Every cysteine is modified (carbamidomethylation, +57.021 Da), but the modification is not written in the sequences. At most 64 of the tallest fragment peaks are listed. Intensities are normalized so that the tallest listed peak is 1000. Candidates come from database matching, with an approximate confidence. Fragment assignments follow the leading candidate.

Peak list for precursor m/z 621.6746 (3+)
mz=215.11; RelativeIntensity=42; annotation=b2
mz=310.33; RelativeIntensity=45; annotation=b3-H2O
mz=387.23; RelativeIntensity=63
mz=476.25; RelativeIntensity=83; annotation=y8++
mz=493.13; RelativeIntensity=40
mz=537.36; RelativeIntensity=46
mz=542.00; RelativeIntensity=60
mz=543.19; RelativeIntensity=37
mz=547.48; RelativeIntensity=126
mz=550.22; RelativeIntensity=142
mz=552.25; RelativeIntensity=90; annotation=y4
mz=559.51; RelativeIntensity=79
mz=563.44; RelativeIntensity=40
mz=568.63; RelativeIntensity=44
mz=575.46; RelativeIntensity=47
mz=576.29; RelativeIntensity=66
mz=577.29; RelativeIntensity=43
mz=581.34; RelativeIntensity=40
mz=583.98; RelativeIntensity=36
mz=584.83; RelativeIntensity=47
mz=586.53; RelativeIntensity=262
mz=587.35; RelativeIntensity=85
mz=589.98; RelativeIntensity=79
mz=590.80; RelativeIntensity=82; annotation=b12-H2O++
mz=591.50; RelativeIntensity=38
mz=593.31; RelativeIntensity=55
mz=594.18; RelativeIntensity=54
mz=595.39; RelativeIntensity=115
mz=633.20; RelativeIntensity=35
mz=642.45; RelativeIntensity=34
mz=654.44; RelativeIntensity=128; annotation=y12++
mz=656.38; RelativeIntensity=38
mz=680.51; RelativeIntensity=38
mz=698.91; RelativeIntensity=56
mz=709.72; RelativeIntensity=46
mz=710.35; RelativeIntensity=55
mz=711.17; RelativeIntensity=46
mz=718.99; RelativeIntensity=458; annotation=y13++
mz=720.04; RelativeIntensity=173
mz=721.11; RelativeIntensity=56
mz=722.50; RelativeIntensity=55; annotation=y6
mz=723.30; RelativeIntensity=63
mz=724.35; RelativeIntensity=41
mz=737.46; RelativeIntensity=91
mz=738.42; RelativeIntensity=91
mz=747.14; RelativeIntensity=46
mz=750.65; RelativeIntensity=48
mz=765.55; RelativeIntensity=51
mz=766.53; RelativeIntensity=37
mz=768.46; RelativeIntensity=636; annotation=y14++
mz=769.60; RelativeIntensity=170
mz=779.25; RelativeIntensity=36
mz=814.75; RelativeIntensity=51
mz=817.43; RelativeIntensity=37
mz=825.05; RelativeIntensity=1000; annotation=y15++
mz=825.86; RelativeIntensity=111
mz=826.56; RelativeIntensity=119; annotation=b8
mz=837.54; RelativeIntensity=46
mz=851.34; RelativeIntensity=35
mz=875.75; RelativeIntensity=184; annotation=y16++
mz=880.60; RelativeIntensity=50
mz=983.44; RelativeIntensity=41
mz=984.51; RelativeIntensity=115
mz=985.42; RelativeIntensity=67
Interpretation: ITIVENVGSVEGLAYHR(+6.02) (0.99)
Chemical formula: C76[13C]6H133N23O26
Monoisotopic mass: 1861.9993 Da
Bonds covered: 9 of 16
Measured neutral mass: 1862.002 Da
Stretches of unproven order: N6-G8, V10-E11, G12-L13, A14-R17

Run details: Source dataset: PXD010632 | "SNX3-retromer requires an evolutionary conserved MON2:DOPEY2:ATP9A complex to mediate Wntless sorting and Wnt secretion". The specimen is from Homo sapiens. Conditions of this sample: strain: RPE-1; material: cell lysate; extract: GFP nanotrap immunoprecipitation; silac channels: GFP (light), GFP-SNX3 (medium), GFP-SNX12 (heavy). For digestion, trypsin was used. Acquisition details: instrument LTQ Orbitrap Velos, fragmentation CID. Fragment m/z values are accurate only to about 0.5.